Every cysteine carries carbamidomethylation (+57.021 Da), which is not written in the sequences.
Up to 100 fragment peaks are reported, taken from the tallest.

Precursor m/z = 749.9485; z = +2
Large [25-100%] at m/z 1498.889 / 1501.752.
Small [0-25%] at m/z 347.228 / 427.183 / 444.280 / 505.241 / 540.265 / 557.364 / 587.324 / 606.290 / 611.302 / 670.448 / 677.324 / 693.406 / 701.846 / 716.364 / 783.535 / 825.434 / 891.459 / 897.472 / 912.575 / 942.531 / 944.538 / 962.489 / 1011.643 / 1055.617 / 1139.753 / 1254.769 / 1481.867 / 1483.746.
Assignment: LMDKVELLLPK(lac)K
Confidence: probable
Molecular formula: C69H123N15O19S | Theoretical neutral mass: 1497.8840 Da | Error: -1.1 ppm | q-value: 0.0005 | Protein match: Mitochondrial pyruvate carrier 2 (Mpc2, Q9D023) | Species: Mus musculus | Measured neutral mass: 1497.882 Da | Order not fixed by the main ion series: D3-K4, K11-K12
Assigned peaks: p = 1498.89, b9 = 1055.62, b5 = 587.32, y7 = 912.58, y3 = 444.28, y10 = 1254.77, y8 = 1011.64, y6 = 783.54, b8 = 942.53, y4 = 557.36, b6 = 716.36, y11++ = 693.41, y5 = 670.45, y2 = 347.23

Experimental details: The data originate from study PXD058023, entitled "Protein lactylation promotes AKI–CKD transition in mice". The sample derives from Mus musculus. Sample details: material: kidney. The peptides come from proteins digested with trypsin. Mass spectrometer used: timsTOF Pro. Peaks come from MaxQuant's processed lists, in which most multiply charged fragments are given as 1+.